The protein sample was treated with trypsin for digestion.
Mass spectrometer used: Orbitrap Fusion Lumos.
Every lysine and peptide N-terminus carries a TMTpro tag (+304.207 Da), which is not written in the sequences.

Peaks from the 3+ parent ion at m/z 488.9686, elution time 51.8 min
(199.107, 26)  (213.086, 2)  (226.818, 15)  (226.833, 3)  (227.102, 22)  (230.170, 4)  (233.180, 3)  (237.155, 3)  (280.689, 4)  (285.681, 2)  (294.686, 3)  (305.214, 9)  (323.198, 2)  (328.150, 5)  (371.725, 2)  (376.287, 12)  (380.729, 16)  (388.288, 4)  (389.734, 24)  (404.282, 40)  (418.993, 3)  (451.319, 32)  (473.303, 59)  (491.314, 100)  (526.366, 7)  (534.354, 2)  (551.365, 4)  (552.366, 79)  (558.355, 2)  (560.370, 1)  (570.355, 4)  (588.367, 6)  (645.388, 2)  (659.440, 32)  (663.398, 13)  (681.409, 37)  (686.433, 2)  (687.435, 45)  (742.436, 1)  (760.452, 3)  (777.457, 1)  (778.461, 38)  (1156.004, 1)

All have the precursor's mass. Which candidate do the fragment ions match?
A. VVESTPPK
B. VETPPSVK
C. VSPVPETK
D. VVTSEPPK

VSPVPETK (C).

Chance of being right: 99%
Assignments: 451.319 is y1 | 552.366 is y2 | 681.409 is y3 | 778.461 is y4 | 389.734 is y4++ | 404.282 is b1 | 491.314 is b2 | 588.367 is b3 | 687.435 is b4 | 534.354 is y2-H2O | 663.398 is y3-H2O | 760.452 is y4-H2O | 380.729 is y4-H2O++ | 473.303 is b2-H2O | 570.355 is b3-H2O | 376.287 is a1 | 560.370 is a3 | 659.440 is a4 | 199.107 is internal-PE-CO | 227.102 is internal-PE | 328.150 is internal-PET | 305.214 is whole tag